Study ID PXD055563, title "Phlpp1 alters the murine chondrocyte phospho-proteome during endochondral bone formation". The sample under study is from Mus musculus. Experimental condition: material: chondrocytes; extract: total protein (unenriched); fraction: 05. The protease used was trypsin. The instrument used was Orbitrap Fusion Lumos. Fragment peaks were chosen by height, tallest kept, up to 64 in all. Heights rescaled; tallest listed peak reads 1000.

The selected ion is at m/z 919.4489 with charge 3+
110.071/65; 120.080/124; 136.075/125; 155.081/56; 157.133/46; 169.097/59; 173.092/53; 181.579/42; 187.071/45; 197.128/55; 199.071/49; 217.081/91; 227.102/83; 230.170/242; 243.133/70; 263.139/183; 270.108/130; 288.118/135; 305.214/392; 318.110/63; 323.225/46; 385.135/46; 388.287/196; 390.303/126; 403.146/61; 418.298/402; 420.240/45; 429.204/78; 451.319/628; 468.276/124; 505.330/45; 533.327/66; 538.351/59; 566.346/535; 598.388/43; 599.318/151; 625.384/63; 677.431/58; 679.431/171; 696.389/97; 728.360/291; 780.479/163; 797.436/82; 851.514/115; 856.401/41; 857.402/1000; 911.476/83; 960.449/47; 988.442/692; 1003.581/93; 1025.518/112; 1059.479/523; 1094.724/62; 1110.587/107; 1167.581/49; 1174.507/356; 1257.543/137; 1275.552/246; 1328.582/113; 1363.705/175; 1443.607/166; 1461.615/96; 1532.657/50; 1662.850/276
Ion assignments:
  451.319 y1
  566.346 y2
  679.431 y3
  780.479 y4
  851.514 y5
  468.276 b1
  599.318 b2
  728.360 b3
  857.402 b4
  988.442 b5
  1059.479 b6
  1174.507 b7
  1275.552 b8
  1461.615 b10
  1532.657 b11
  1257.543 b8-18
  1328.582 b9-18
  1443.607 b10-18
  960.449 a5
  155.081 internal TA-18
  173.092 internal TA
  187.071 internal AD
  199.071 internal DT-18
  217.081 internal DT
  243.133 internal IE
  270.108 internal ADT-18
  288.118 internal ADT
  318.110 internal MAD
  403.146 internal DTAD
  136.075 imm. Y
  305.214 whole tag
Proposed sequence: (+304.21)-YMEEMADTADAIEMATLDK(+304.21)
Assignment confidence: firm
Mods: a TMTpro tag on the N-terminus and a TMTpro tag on K19
Formula: C105[13C]14H192N22[15N]4O41S3
Mass error: -0.1 ppm
Share of listed intensity explained: 67%
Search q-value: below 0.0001
Organism: Mus musculus
Measured neutral mass: 2755.325 Da
Order taken from the database: A9-D10, I12-M14